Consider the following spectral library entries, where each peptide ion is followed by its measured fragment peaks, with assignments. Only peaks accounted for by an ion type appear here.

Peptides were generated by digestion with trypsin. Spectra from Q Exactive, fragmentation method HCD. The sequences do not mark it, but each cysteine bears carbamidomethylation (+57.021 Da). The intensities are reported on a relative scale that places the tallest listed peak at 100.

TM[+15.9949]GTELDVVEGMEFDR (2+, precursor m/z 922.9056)
* 120.081 : 20 <imm(F)>
* 175.119 : 77 <y1>
* 185.092 : 29 <b2-CH4SO>
* 221.092 : 14 <a2>
* 242.113 : 13 <b3-CH4SO>
* 249.090 : 62 <b2>
* 278.116 : 7 <a3>
* 288.101 : 15 <b3-H2O>
* 290.146 : 8 <y2>
* 306.112 : 30 <b3>
* 389.149 : 17 <b4-H2O>
* 407.162 : 13 <b4>
* 437.216 : 25 <y3>
* 518.192 : 11 <b5-H2O>
* 536.205 : 10 <b5>
* 566.258 : 15 <y4>
* 631.276 : 7 <b6-H2O>
* 746.303 : 8 <b7-H2O>
* 754.318 : 62 <y6>
* 764.316 : 8 <b7>
* 883.360 : 57 <y7>
* 982.428 : 87 <y8>
* 1081.495 : 66 <y9>
* 1196.525 : 100 <y10>
* 1309.615 : 46 <y11>
* 1438.654 : 25 <y12>
* 1596.715 : 41 <y14>
Estimated confidence: very high

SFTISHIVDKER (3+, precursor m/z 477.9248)
* 120.081 : 39 <imm(F)>
* 121.083 : 2 <imm(F) isotope>
* 158.093 : 8 <y1-NH3>
* 175.119 : 39 <y1>
* 207.113 : 69 <a2>
* 235.109 : 8 <b2>
* 315.167 : 2 <y5-NH3++>
* 320.170 : 2 <int. ISH-H2O>
* 338.183 : 8 <int. ISH>
* 415.229 : 5 <y3-NH3>
* 432.257 : 100 <y3>
* 439.231 : 4 <int. TISH>
* 448.751 : 7 <y7++>
* 492.268 : 11 <y8++>
* 529.275 : 2 <y4-H2O>
* 547.284 : 9 <y4>
* 548.812 : 3 <y9++>
* 599.334 : 7 <y10++>
* 629.326 : 2 <b11++>
* 646.348 : 23 <y5>
* 741.425 : 2 <y6-H2O>
* 759.437 : 18 <y6>
* 896.499 : 5 <y7>
* 983.527 : 11 <y8>
Estimated confidence: very high

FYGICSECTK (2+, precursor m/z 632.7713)
* 120.081 : 73 <imm(F)>
* 129.103 : 47 <y1-H2O>
* 130.087 : 17 <y1-NH3>
* 133.043 : 7 <imm(C(cam))>
* 136.076 : 100 <imm(Y)>
* 147.113 : 24 <y1>
* 248.162 : 4 <y2>
* 283.144 : 44 <a2>
* 311.139 : 12 <b2>
* 334.176 : 8 <int. YGI>
* 368.159 : 12 <b3>
* 377.113 : 4 <int. CSE>
* 408.193 : 11 <y3>
* 537.237 : 3 <y4>
* 624.271 : 9 <y5>
* 784.296 : 19 <y6>
* 897.382 : 4 <y7>
* 954.406 : 29 <y8>
* 1117.457 : 5 <y9>
Estimated confidence: very high

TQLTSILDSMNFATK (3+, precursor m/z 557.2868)
* 120.081 : 81 <imm(F)>
* 129.102 : 52 <y1-H2O>
* 130.086 : 30 <y1-NH3>
* 147.113 : 51 <y1>
* 212.104 : 14 <b2-H2O>
* 230.114 : 100 <b2>
* 230.150 : 14 <y2-H2O>
* 248.161 : 40 <y2>
* 282.146 : 11 <y5-NH3++>
* 302.171 : 11 <y3-NH3>
* 319.197 : 42 <y3>
* 325.188 : 20 <b3-H2O>
* 333.156 : 14 <int. NFA>
* 342.203 : 17 <int. ILD>
* 343.199 : 52 <b3>
* 444.246 : 10 <b4>
* 466.266 : 34 <y4>
* 513.269 : 25 <b5-H2O>
* 531.278 : 14 <b5>
* 580.310 : 58 <y5>
* 626.349 : 25 <b6-H2O>
* 644.362 : 15 <b6>
* 711.352 : 29 <y6>
* 895.394 : 16 <y8-H2O>
* 913.413 : 63 <y8>
* 1026.491 : 22 <y9>
Estimated confidence: very high

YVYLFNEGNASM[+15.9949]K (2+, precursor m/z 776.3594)
* 120.081 : 20 <imm(F)>
* 129.102 : 23 <y1-H2O>
* 130.087 : 5 <y1-NH3>
* 136.076 : 100 <imm(Y)>
* 147.113 : 11 <y1>
* 186.088 : 5 <int. NA>
* 235.144 : 61 <a2>
* 249.160 : 12 <int. YL-CO>
* 263.139 : 42 <b2>
* 277.155 : 11 <int. YL>
* 381.182 : 11 <y3>
* 426.204 : 14 <b3>
* 623.287 : 9 <y6>
* 752.326 : 5 <y7>
* 802.372 : 9 <y8-CH4SO>
* 866.374 : 8 <y8>
* 1013.439 : 14 <y9>
* 1062.518 : 5 <y10-CH4SO>
* 1126.524 : 5 <y10>
* 1225.591 : 10 <y11-CH4SO>
Estimated confidence: very high

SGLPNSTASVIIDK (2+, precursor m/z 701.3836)
* 129.102 : 100 <y1-H2O>
* 130.087 : 58 <y1-NH3>
* 147.113 : 78 <y1>
* 258.145 : 24 <b3>
* 262.140 : 71 <y2>
* 375.223 : 55 <y3>
* 488.309 : 47 <y4>
* 564.307 : 23 <y11-NH3++>
* 572.816 : 49 <y11++>
* 639.311 : 17 <b7-H2O>
* 640.299 : 21 <b7-NH3>
* 674.411 : 44 <y6>
* 745.450 : 39 <y7>
* 846.492 : 43 <y8>
* 933.523 : 82 <y9>
* 1047.570 : 71 <y10>
* 1144.622 : 84 <y11>
Estimated confidence: very high